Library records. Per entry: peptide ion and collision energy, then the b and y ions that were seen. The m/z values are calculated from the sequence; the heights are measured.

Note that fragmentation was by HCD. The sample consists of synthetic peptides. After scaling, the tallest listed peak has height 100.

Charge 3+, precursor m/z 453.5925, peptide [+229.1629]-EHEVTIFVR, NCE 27
175.119(9) [y1]
248.639(32) [b2++]
267.674(4) [y4++]
274.187(5) [y2]
313.161(100) [b3++]
359.213(8) [b1]
362.695(42) [b4++]
413.219(17) [b5++]
421.256(38) [y3]
496.272(42) [b2]
534.340(33) [y4]
625.314(33) [b3]
635.388(96) [y5]
724.383(5) [b4]
734.456(26) [y6]
863.499(4) [y7]

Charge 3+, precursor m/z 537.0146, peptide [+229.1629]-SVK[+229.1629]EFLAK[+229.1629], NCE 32
317.202(15) [b1]
376.276(46) [y1]
387.268(35) [b3++]
416.271(18) [b2]
447.313(76) [y2]
451.789(100) [b4++]
525.323(99) [b5++]
560.397(41) [y3]
581.865(78) [b6++]
597.387(33) [y6++]
617.384(37) [b7++]
646.921(44) [y7++]
707.465(43) [y4]
836.508(19) [y5]
1162.724(10) [b6]

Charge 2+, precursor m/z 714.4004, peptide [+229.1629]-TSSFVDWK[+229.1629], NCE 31
331.218(16) [b1]
376.276(21) [y1]
418.250(10) [b2]
505.282(12) [b3]
562.355(100) [y2]
652.350(18) [b4]
677.382(18) [y3]
751.419(16) [b5]
776.450(10) [y4]
866.446(88) [b6]
923.519(7) [y5]
1010.551(7) [y6]
1052.525(7) [b7]
1097.583(15) [y7]

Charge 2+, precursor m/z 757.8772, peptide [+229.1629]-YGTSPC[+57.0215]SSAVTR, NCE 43
175.119(86) [y1]
276.167(14) [y2]
375.235(10) [y3]
393.234(29) [b1]
450.255(22) [b2]
533.304(11) [y5]
551.303(32) [b3]
620.336(29) [y6]
638.335(100) [b4]
877.420(32) [y8]
895.418(16) [b6]
964.452(19) [y9]
982.450(8) [b7]
1069.482(15) [b8]
1122.521(32) [y11]
1140.519(15) [b9]

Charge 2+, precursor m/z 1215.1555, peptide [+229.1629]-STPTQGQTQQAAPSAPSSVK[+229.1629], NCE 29
317.202(3) [b1]
376.276(29) [y1]
418.250(20) [b2]
475.344(8) [y2]
562.376(9) [y3]
616.350(3) [b4]
744.409(12) [b5]
746.461(57) [y5]
801.430(3) [b6]
817.498(12) [y6]
904.530(5) [y7]
929.489(12) [b7]
1001.583(100) [y8]
1006.534(8) [y18++]
1030.537(9) [b8]
1072.620(27) [y9]
1143.657(15) [y10]
1158.595(12) [b9]
1271.716(8) [y11]
1286.654(19) [b10]
1357.691(21) [b11]
1399.774(6) [y12]
1428.728(57) [b12]
1500.822(5) [y13]
1612.813(4) [b14]
1683.850(13) [b15]

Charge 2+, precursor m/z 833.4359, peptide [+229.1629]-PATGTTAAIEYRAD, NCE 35
205.082(4) [y2]
361.183(7) [y3]
398.260(40) [b2]
499.308(24) [b3]
524.246(100) [y4]
556.329(10) [b4]
653.289(8) [y5]
657.377(15) [b5]
731.399(66) [b12++]
758.425(19) [b6]
766.917(17) [b13++]
829.462(36) [b7]
837.410(6) [y7]
900.499(63) [b8]
908.447(10) [y8]
1009.495(7) [y9]
1013.583(25) [b9]
1110.543(7) [y10]
1142.625(42) [b10]
1167.564(22) [y11]
1268.612(22) [y12]
1339.649(14) [y13]

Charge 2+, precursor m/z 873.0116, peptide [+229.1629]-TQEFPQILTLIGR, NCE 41
175.119(39) [y1]
232.140(17) [y2]
331.218(39) [b1]
345.224(11) [y3]
458.309(12) [y4]
459.276(38) [b2]
559.356(14) [y5]
588.319(96) [b3]
672.440(13) [y6]
735.387(100) [b4]
785.524(10) [y7]
832.440(5) [b5]
913.583(5) [y8]
960.499(58) [b6]
1010.636(51) [y9]
1073.583(16) [b7]
1157.704(27) [y10]
1186.667(5) [b8]
1286.747(10) [y11]
1287.715(8) [b9]
1414.805(9) [y12]
1570.904(7) [b12]